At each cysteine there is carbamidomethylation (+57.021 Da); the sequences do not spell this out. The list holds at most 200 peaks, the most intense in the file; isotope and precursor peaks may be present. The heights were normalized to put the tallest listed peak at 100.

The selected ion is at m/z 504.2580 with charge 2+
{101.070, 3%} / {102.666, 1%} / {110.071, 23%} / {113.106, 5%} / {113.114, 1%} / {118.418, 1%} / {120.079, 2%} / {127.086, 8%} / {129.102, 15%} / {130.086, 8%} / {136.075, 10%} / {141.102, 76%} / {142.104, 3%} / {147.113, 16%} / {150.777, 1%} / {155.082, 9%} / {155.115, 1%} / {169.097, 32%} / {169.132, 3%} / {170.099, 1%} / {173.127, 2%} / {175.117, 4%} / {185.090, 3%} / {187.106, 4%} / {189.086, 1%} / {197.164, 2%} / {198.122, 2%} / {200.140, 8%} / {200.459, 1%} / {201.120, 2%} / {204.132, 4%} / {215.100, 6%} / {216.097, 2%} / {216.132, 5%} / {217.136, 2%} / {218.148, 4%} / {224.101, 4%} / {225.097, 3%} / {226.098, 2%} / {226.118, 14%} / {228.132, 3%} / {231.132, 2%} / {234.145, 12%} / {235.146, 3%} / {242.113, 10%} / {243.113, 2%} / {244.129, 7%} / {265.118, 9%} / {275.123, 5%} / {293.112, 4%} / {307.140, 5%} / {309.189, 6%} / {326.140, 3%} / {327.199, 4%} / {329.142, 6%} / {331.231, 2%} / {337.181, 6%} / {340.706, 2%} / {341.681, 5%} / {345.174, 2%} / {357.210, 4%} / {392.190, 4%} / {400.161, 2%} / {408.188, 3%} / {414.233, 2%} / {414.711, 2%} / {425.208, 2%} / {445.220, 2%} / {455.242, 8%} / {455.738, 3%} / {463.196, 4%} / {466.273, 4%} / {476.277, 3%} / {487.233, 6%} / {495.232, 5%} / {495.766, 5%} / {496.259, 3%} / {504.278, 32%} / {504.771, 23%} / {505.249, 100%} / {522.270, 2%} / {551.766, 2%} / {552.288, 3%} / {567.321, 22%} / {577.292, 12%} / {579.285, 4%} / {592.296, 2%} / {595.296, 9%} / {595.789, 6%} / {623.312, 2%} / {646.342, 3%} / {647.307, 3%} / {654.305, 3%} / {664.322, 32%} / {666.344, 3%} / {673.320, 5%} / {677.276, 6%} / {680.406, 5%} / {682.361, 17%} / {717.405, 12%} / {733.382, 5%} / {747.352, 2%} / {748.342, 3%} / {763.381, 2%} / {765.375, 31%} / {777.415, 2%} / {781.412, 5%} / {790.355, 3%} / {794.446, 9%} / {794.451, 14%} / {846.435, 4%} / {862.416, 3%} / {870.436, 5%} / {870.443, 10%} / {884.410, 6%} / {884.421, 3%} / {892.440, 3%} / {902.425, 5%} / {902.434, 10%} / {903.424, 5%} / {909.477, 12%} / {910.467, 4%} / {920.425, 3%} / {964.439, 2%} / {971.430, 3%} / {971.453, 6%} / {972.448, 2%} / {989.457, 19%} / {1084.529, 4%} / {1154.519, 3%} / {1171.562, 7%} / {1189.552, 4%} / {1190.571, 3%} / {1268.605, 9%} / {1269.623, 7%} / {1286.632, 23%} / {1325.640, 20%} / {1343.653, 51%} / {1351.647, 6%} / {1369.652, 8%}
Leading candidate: HHCLELAK (confidence 90%)
Mass error: -0.4 ppm; Bond coverage: 5 of 7; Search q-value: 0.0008; Residues the ladder does not order: C3-E5
Peak identities:
m/z 147.113: y1
m/z 218.148: y2
m/z 331.231: y3
m/z 733.382: y6
m/z 870.443: y7
m/z 275.123: b2
m/z 677.276: b5
m/z 790.355: b6
m/z 129.102: y1-H2O
m/z 130.086: y1-NH3
m/z 201.120: y2-NH3
m/z 110.071: H immonium

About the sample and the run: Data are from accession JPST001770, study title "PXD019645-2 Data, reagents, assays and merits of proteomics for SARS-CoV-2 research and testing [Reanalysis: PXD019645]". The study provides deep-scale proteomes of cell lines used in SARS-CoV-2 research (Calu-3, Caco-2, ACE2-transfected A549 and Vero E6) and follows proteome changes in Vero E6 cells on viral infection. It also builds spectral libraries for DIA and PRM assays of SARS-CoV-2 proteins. The enzyme used for digestion was trypsin. Instrument used: Orbitrap Fusion Lumos.